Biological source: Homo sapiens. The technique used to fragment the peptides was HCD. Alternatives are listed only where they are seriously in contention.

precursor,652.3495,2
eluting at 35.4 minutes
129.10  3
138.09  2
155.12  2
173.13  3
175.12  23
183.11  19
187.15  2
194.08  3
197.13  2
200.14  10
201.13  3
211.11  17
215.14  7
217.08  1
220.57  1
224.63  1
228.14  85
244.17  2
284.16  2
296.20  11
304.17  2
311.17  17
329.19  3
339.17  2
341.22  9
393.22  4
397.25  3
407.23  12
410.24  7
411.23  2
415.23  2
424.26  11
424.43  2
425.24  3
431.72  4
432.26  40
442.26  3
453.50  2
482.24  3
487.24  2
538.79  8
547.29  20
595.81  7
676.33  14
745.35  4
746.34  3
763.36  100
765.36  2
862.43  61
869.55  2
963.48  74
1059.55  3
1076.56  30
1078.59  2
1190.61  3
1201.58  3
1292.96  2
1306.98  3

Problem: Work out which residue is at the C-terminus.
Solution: R, that is, arginine.

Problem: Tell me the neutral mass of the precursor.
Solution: M = (m/z − 1.00728) × 2 = 1302.684 Da.

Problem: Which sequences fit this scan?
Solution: LNLTVSEDKER (confidence 99%)

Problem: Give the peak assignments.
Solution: 173.13 = int. TV-CO | 175.12 = y1 | 183.11 = int. TV-H2O | 187.15 = int. LT-CO | 197.13 = int. LT-H2O | 200.14 = a2 | 201.13 = int. TV | 211.11 = b2-NH3 | 215.14 = int. LT | 217.08 = int. SE | 228.14 = b2 | 304.17 = y2 | 311.17 = int. NLT-H2O | 329.19 = int. NLT | 341.22 = b3 | 415.23 = y3-NH3 | 424.26 = b4-H2O | 425.24 = b4-NH3 | 431.72 = y7(2+) | 432.26 = y3 | 442.26 = b4 | 482.24 = y8(2+) | 538.79 = y9(2+) | 547.29 = y4 | 595.81 = y10(2+) | 676.33 = y5 | 745.35 = y6-H2O | 746.34 = y6-NH3 | 763.36 = y6 | 862.43 = y7 | 963.48 = y8 | 1076.56 = y9 | 1190.61 = y10

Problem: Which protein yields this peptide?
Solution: Histone-lysine N-methyltransferase SETMAR (SETMAR, Q53H47), residues 267 to 277.

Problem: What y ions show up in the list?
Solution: y1, y2, y3, y4, y5, y6, y7, y8, y9 and y10.